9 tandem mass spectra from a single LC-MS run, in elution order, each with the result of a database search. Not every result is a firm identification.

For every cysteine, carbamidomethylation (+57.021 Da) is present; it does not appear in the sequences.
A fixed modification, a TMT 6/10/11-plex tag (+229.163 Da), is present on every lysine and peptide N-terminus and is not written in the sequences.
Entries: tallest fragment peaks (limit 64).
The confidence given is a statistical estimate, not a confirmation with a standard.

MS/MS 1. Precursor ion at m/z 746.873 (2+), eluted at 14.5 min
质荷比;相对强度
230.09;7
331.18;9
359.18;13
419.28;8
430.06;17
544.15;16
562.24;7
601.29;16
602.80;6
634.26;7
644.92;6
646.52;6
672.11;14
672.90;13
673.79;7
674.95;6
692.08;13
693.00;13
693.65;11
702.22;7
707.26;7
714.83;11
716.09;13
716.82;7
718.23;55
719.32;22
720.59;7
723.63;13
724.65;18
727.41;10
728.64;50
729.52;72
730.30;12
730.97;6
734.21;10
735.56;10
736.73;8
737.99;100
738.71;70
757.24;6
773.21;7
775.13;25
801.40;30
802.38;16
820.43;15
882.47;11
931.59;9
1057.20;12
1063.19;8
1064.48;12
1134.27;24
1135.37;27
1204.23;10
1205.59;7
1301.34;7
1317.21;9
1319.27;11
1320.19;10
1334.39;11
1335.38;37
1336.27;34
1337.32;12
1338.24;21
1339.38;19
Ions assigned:
- y5+, 692.08
- y6+, 820.43
- y8+, 1063.19
- y9+, 1134.27
- b1+, 359.18
- b2+, 430.06
- b3+, 544.15
- b5+, 801.40
- b7+, 1057.20
- b8+, 1204.23
- b9-NH3+, 1301.34
- a1+, 331.18
- a5+, 773.21
- p-H2O++, 737.99
- p-NH3++, 738.71
- b5+ isotope, 802.38
Leading candidate: EANQ(+0.98)QQQFNR
Reliability: 0.90
Not ruled out: EANQQ(+0.98)QQFNR (0.05)
Same sequence; the site is what is uncertain.
Formula: C59[13C]4H98N19[15N]O22 | Calculated monoisotopic mass: 1491.7269 Da | Share of listed intensity explained: 33%

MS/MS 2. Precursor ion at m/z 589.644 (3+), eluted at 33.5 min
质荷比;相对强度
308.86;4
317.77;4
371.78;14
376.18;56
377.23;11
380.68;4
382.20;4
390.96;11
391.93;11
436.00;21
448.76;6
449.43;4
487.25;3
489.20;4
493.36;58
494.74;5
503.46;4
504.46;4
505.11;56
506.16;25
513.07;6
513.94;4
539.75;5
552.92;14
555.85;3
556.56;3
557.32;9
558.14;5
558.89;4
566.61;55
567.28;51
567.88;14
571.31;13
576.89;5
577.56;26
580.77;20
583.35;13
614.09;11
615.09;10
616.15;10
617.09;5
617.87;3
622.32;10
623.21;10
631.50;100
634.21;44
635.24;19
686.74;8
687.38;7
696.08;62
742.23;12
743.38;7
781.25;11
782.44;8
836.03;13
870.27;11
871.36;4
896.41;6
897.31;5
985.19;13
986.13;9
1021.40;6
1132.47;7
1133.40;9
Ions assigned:
- y1+, 376.18
- y2+, 505.11
- y3+, 634.21
- y4+, 781.25
- y4++, 390.96
- y5+, 896.41
- y5++, 448.76
- b3+, 614.09
- b4+, 742.23
- b4++, 371.78
- b5+, 870.27
- b5++, 436.00
- b6+, 985.19
- b6++, 493.36
- b7+, 1132.47
- b7++, 566.61
- b8++, 631.50
- b9++, 696.08
- b8-H2O++, 622.32
- b9-H2O++, 686.74
- p-H2O+++, 583.35
- y1+ isotope, 377.23
- y2+ isotope, 506.16
- y3+ isotope, 635.24
- b4+ isotope, 743.38
- b5+ isotope, 871.36
- b6+ isotope, 986.13
Leading candidate: QQQQQDFEEK selected as M+1
Reliability: 0.99
Formula: C70[13C]8H122N18[15N]2O26 | Calculated monoisotopic mass: 1764.9048 Da | Share of listed intensity explained: 67%

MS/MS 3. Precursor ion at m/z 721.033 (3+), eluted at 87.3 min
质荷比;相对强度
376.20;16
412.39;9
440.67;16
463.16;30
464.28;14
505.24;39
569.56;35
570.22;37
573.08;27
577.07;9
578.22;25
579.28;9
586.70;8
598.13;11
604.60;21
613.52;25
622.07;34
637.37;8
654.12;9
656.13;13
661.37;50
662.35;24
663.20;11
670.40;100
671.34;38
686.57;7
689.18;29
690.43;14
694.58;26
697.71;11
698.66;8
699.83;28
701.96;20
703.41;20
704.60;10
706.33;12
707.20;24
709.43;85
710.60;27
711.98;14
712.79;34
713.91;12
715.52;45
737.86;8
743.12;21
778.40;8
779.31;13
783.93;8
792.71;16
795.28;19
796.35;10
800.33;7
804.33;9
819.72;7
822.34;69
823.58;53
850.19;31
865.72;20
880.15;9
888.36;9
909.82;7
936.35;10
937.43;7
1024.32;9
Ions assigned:
- y1+, 376.20
- y2+, 463.16
- y3+, 578.22
- y5+, 822.34
- y6+, 936.35
- y12++, 795.28
- b6++, 440.67
- b7++, 505.24
- b8++, 570.22
- b10++, 670.40
- b12++, 792.71
- b13++, 850.19
- y5-H2O+, 804.33
- b10-H2O++, 661.37
- y3+ isotope, 579.28
- y6+ isotope, 937.43
Leading candidate: EVN(+0.98)GIHEESNPFDSK
Reliability: 0.95
Formula: C88[13C]8H147N21[15N]2O33 | Calculated monoisotopic mass: 2160.0741 Da | Share of listed intensity explained: 35%

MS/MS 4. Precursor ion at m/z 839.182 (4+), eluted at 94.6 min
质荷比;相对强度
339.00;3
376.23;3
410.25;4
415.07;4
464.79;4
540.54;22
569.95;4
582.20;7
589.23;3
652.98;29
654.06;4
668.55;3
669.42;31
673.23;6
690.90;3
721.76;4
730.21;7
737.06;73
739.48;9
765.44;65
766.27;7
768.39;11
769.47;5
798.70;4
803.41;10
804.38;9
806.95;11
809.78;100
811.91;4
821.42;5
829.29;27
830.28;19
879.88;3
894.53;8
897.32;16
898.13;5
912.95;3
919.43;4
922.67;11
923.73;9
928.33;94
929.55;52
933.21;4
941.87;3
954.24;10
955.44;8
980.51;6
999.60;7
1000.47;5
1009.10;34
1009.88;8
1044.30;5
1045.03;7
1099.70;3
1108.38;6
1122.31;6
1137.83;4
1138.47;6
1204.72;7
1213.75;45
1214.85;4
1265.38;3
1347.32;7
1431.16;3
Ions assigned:
- y1+, 376.23
- y8++, 540.54
- y10++, 652.98
- y12++, 737.06
- y13++, 765.44
- y15++, 894.53
- y16++, 922.67
- y17++, 980.51
- y18++, 1009.10
- y20+++, 739.48
- y22++, 1213.75
- y22+++, 809.78
- b5+, 730.21
- b6+, 829.29
- b7+, 928.33
- b11++, 669.42
- b16++, 912.95
- b25++, 1347.32
Leading candidate: QEN(+0.98)GAVVPLQAGDGEEGPAPQPHSPPSTK
Reliability: 0.80
Not ruled out: Q(+0.98)ENGAVVPLQAGDGEEGPAPQPHSPPSTK (0.20)
Same sequence; the site is what is uncertain.

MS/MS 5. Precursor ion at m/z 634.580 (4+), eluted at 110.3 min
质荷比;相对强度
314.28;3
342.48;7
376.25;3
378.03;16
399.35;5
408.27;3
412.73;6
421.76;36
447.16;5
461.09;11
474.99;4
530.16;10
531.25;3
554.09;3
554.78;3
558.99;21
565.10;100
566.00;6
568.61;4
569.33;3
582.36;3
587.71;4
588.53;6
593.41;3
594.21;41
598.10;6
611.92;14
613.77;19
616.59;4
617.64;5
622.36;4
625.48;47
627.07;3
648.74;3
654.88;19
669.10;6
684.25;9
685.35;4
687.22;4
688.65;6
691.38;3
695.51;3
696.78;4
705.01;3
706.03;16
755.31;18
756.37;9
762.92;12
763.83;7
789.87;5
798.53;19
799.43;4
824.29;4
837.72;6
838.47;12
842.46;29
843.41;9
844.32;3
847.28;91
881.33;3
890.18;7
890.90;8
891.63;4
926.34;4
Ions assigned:
- y7+, 687.22
- y13++, 654.88
- y15++, 762.92
- y16++, 798.53
- y17++, 847.28
- y17+++, 565.10
- y18++, 890.90
- y18+++, 594.21
- b2+, 530.16
- b4+, 684.25
- b5+, 755.31
- b6+, 842.46
- b6++, 421.76
- b10++, 613.77
- b2+ isotope, 531.25
- b4+ isotope, 685.35
- b5+ isotope, 756.37
- b6+ isotope, 843.41
Leading candidate: WNPGASPADTGDVNVHSGIIAAR selected as M+1
Reliability: 0.98
Formula: C107[13C]4H173N32[15N]O35 | Calculated monoisotopic mass: 2533.2876 Da | Share of listed intensity explained: 59%

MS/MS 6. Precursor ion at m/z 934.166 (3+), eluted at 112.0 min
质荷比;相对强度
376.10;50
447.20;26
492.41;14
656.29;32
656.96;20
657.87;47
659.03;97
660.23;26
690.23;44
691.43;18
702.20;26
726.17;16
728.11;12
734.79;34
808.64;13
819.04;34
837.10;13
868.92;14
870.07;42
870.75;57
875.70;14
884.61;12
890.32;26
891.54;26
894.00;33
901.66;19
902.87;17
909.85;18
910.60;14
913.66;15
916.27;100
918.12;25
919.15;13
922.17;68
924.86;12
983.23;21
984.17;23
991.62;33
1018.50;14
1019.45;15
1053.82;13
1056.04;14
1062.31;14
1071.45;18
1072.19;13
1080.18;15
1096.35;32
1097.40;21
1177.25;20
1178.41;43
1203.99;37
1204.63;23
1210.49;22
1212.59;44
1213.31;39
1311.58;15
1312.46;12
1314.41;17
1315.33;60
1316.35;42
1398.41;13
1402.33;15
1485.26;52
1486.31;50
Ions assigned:
- y1+, 376.10
- y2+, 447.20
- y4+, 690.23
- y6+, 890.32
- y7+, 1018.50
- y10+, 1314.41
- y10++, 657.87
- y18++, 1071.45
- b9+, 1096.35
- b10+, 1210.49
- b11+, 1311.58
- b11++, 656.29
- b21++, 1177.25
- b22++, 1212.59
- b9+ isotope, 1097.40
- b11+ isotope, 1312.46
Leading candidate: LGSTAPQVLNTSSPAQQAENEAK selected as M+1
Reliability: 0.25
Not ruled out: LGSTAPQVLNTSSPAQQ(+0.98)AENEAK (0.25); LGSTAPQVLN(+0.98)TSSPAQQAENEAK (0.20); LGSTAPQVLNTSSPAQ(+0.98)QAENEAK (0.10)

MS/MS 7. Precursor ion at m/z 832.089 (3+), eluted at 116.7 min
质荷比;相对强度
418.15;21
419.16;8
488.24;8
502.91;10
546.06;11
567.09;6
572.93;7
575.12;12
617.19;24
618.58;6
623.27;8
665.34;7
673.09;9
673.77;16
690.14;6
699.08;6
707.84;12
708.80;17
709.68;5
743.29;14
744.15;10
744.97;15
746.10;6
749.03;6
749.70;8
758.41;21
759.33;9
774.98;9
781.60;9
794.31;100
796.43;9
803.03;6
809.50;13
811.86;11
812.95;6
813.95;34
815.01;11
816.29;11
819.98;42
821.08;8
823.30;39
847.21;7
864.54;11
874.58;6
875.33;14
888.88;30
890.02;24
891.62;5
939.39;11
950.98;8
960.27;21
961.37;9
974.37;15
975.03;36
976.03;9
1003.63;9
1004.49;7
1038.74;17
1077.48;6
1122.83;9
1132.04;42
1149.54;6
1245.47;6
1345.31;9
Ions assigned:
- y4+, 418.15
- y5+, 546.06
- y6+, 617.19
- y10+, 960.27
- y12++, 575.12
- y16++, 774.98
- b5+, 743.29
- b14++, 803.03
- b16++, 875.33
- b17++, 939.39
- b21++, 1132.04
- y17-H2O++, 823.30
- b12-H2O++, 707.84
- b13-H2O++, 758.41
- b14-H2O++ or b14-NH3++, 794.31
- b18++ or a8+, 974.37
- y4+ isotope, 419.16
- y10+ isotope, 961.37
Leading candidate: MVLAVSDGELTSTAGSQAQGEGR selected as M+1
Reliability: 0.95
Formula: C99[13C]4H174N29[15N]O39S | Calculated monoisotopic mass: 2492.2380 Da | Share of listed intensity explained: 43%

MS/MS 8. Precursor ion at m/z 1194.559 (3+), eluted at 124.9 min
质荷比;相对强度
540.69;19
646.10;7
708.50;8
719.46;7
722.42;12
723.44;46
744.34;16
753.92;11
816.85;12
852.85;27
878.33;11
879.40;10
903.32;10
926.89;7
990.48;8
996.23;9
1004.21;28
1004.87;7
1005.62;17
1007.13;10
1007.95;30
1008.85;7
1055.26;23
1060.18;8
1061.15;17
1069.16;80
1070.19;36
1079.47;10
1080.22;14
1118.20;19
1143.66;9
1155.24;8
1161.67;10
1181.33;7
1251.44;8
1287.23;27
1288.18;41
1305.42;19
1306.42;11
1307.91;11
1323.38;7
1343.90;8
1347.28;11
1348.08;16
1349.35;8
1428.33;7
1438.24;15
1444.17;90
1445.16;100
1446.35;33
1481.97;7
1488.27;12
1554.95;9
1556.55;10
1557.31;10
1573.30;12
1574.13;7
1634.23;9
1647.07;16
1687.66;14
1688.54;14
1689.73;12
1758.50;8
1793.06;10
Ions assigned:
- y8+, 878.33
- y9+, 1007.13
- y12+, 1347.28
- y13+, 1444.17
- y14+, 1573.30
- y15+, 1687.66
- y16+, 1758.50
- y23++, 1251.44
- b7+, 1080.22
- b7++, 540.69
- b11++, 753.92
- b16++, 1004.87
- b17++, 1069.16
- b18++, 1118.20
- b21++, 1288.18
- b24++, 1438.24
- b25++, 1481.97
- b26++, 1554.95
- y9-NH3+, 990.48
- y14-NH3+, 1556.55
- y13+ isotope, 1445.16
- y14+ isotope, 1574.13
- y15+ isotope, 1688.54
Leading candidate: RDN(+0.98)SDFDLLTVSETANEPPQDEGNSFNSPR
Reliability: 0.70

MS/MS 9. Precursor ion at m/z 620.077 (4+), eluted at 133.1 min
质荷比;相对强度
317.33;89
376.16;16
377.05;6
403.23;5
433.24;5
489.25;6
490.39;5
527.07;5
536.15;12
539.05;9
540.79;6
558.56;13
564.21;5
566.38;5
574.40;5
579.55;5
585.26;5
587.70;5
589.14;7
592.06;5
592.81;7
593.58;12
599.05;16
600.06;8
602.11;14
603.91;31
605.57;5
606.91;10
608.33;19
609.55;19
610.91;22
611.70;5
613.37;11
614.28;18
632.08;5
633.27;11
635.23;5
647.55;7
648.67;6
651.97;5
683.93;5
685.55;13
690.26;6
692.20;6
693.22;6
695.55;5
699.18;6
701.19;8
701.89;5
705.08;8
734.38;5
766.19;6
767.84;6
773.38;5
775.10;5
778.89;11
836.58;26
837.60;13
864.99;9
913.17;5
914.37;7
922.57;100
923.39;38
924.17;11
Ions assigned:
- y1+, 376.16
- y2+, 536.15
- y3+, 633.27
- y3++, 317.33
- y10++, 701.19
- y12++, 778.89
- b13++, 836.58
- b14++, 864.99
- b15++, 922.57
- y1+ isotope, 377.05
Leading candidate: LFTSELGVTEHVEGDPCK selected as M+1
Reliability: 0.99
Formula: C103[13C]8H176N24[15N]2O35S | Calculated monoisotopic mass: 2475.2721 Da | Share of listed intensity explained: 37%

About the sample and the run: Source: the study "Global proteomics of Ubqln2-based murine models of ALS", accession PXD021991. Species listed for the study: Homo sapiens and Mus musculus. Experimental condition: material: hippocampus; tmt channels: Ubqln2 knockout and wild type littermates mixed; method: TMT10-plex SPS-MS3, Orbitrap Fusion; fraction: 6. The proteins were cleaved with trypsin. Fragmented by CID. Fragment masses are of low resolution, good to about 0.5 m/z.